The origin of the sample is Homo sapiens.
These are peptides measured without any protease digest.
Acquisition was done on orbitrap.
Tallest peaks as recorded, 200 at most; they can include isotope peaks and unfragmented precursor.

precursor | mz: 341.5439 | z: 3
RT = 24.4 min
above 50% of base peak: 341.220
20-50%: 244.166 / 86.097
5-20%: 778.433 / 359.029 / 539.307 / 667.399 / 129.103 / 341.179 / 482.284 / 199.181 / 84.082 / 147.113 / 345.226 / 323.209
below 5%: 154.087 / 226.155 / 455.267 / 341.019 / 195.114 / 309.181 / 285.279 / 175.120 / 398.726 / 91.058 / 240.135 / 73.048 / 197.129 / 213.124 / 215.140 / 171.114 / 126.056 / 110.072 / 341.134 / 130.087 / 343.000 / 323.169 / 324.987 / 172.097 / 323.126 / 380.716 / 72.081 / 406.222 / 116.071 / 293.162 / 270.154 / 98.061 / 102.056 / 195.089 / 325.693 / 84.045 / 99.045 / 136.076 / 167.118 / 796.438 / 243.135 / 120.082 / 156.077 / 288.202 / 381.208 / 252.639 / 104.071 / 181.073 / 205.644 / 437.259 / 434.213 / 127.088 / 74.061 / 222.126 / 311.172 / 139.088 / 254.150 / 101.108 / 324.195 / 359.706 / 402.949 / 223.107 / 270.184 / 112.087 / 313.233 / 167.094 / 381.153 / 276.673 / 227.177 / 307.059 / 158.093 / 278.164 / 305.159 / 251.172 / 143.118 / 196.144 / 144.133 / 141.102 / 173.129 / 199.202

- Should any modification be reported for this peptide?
  None.

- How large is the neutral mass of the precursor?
  Subtract 1.00728 from the m/z and multiply the result by 3: 1021.610 Da.

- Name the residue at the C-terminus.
  The residue is arginine (R).

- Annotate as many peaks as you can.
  [(86.097, "imm L/I"), (778.433, "y7-H2O"), (539.307, "y5"), (667.399, "y6"), (482.284, "y4"), (199.181, "a2"), (84.082, "imm K-NH3"), (345.226, "y3"), (455.267, "y8(2+)"), (175.120, "y1"), (398.726, "y7(2+)"), (215.140, "internal-IE-CO"), (171.114, "internal-GI"), (110.072, "imm H"), (270.154, "y5(2+)"), (102.056, "imm E"), (195.089, "internal-GH"), (325.693, "y6-NH3(2+)"), (84.045, "imm E-H2O"), (796.438, "y7"), (243.135, "internal-IE"), (288.202, "y2"), (101.108, "imm K"), (112.087, "imm R-NH3"), (167.094, "internal-GH-CO"), (227.177, "b2"), (158.093, "y1-NH3"), (143.118, "internal-GI-CO")]

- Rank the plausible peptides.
  LIEKGHGIR (0.99)

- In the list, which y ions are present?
  y1, y2, y3, y4, y5, y6, y7 and y8.

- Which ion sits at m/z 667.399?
  m/z 667.399 is identified as y6, representing the last 6 residues (KGHGIR), charge 1+.

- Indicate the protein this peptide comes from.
  Desmoplakin (DSP, P15924), residues 2358 to 2366.

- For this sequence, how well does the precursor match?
  Error in ppm: +6.4 (calculated m/z 341.5417).